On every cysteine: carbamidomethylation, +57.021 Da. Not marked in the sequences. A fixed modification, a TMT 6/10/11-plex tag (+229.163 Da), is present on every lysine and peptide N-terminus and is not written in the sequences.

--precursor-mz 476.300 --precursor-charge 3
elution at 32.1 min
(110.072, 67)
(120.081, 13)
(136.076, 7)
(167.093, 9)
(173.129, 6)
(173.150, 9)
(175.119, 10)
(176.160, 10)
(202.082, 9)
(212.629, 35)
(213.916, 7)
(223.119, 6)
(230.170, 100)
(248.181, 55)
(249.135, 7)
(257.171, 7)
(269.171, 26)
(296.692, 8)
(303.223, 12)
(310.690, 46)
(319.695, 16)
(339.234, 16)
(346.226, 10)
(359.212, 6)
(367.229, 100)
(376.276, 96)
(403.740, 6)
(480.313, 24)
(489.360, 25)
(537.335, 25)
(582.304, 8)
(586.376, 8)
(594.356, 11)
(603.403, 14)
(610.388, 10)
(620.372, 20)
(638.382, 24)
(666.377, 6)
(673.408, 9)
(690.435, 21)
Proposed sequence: HIGTVSNLK
Reliability: firm, 99%
PTMs: only the fixed ones
Matched intensity: 73%
Backbone bonds with an ion: 8 of 8
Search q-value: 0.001
Taxon: Plasmodium falciparum
Precursor neutral mass: 1425.878 Da
Peak annotations: 376.276 [y1] | 489.360 [y2] | 603.403 [y3] | 690.435 [y4] | 367.229 [b1] | 480.313 [b2] | 537.335 [b3] | 269.171 [b3^2+] | 638.382 [b4] | 319.695 [b4^2+] | 586.376 [y3-NH3] | 673.408 [y4-NH3] | 620.372 [b4-H2O] | 310.690 [b4-H2O^2+] | 403.740 [b6-H2O^2+] | 339.234 [a1] | 610.388 [a4] | 202.082 [internal-SN] | 110.072 [Imm-H] | 230.170 [tag ion]

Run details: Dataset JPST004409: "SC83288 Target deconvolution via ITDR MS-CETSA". The sample derives from Plasmodium falciparum. Experimental condition: run type: fraction series; material: live cells; treatment: SC83288 dose series and vehicle (DMSO); thermal challenge temperature: 37 °C; TMT channels: 10-point SC83288 concentration range and DMSO; fraction: 8. The proteins underwent trypsin digestion. Precursors were fragmented using HCD; instrument: Q Exactive.